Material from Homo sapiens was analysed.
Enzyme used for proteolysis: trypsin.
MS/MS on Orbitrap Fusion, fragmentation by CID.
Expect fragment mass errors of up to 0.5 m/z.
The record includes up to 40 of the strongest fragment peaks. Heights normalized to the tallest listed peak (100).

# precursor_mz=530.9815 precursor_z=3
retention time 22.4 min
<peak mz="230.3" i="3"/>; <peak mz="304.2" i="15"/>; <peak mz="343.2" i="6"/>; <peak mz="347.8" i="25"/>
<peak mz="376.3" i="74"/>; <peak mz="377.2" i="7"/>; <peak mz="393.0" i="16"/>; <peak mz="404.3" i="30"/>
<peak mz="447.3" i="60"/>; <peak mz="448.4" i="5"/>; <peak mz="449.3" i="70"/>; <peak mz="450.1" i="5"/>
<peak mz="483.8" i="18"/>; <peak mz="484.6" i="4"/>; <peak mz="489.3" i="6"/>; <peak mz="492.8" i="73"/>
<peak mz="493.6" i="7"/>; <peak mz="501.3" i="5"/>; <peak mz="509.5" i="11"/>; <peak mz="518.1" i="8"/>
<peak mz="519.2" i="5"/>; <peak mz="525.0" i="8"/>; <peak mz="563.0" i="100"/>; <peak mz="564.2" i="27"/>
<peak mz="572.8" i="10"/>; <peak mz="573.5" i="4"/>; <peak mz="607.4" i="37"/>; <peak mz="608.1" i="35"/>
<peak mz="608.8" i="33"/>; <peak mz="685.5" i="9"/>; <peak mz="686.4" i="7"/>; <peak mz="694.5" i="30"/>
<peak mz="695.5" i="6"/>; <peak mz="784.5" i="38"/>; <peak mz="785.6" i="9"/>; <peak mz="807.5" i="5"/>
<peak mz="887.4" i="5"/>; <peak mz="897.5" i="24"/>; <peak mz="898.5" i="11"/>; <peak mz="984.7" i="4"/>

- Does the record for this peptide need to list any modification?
  Yes. Present: a TMT 6/10/11-plex tag on the N-terminus, carbamidomethylation on C9 and a TMT 6/10/11-plex tag on K11.

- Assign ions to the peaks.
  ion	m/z
y1 +K(tmt)	376.3
y2 +A	447.3
y3 +C(cam)	607.4
y3(2+)	304.2
y4 +S	694.5
y4(2+)	347.8
y5 +I	807.5
y5(2+)	404.3
b5	685.5
b6 +V	784.5
b6(2+)	393.0
b7 +I	897.5
b7(2+)	449.3
b8 +S	984.7
b8(2+)	492.8
b9(2+) +C(cam)	572.8
b10(2+) +A	608.1
b8-H2O(2+)	483.8
precursor-H2O(3+)	525.0
y1 13C	377.2
y2 13C	448.4
y4 13C	695.5
b6 13C	785.6
b7 13C	898.5

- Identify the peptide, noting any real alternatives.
  * (tmt)-IGDAVVISC(cam)AK(tmt) (confidence 0.99)